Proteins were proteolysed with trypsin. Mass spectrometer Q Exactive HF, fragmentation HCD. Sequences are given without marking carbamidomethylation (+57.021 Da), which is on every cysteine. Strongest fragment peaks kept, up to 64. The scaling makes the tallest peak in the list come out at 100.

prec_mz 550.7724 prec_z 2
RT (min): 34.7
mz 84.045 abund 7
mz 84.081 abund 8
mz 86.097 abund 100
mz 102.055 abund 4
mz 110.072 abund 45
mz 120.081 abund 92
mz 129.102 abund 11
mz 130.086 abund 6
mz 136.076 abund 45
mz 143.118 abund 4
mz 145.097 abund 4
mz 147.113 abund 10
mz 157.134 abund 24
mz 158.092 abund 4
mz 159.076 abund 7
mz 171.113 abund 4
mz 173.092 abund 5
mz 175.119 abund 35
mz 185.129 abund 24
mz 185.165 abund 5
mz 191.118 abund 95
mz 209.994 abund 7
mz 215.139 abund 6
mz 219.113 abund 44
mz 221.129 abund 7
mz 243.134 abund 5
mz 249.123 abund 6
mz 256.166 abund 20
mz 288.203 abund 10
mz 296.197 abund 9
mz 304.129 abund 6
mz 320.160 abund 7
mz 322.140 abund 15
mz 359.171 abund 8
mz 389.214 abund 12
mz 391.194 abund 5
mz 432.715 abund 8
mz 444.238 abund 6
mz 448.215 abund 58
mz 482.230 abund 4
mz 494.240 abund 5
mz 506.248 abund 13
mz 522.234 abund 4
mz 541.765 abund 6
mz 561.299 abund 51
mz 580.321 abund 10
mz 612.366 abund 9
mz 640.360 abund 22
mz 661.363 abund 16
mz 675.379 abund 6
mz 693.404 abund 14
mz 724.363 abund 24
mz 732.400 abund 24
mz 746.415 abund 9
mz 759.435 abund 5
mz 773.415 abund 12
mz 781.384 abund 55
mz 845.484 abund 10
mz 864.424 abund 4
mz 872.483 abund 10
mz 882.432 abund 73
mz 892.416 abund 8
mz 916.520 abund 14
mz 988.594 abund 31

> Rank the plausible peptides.
#1 AFTGYLGTDR - confident

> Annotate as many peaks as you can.
y1 at 175.119, y3 at 391.194, y4 at 448.215, y5 at 561.299, y6 at 724.363, y7 at 781.384, y8 at 882.432, b2 at 219.113, b3 at 320.160, y1-NH3 at 158.092, y8-H2O at 864.424, y8-H2O++ at 432.715, y9-H2O++ at 506.248, b4-H2O at 359.171, b5-H2O at 522.234, a2 at 191.118, prec-H2O++ at 541.765, int LG-CO at 143.118, int TG at 159.076, int LG at 171.113, int FT-CO at 221.129, int FT at 249.123, int TGY-H2O at 304.129, int TGY at 322.140, imm L/I at 86.097, imm F at 120.081, imm Y at 136.076

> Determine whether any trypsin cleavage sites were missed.
It has none.

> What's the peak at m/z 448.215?
m/z 448.215 is y4: the last 4 residues (GTDR), charge 1+.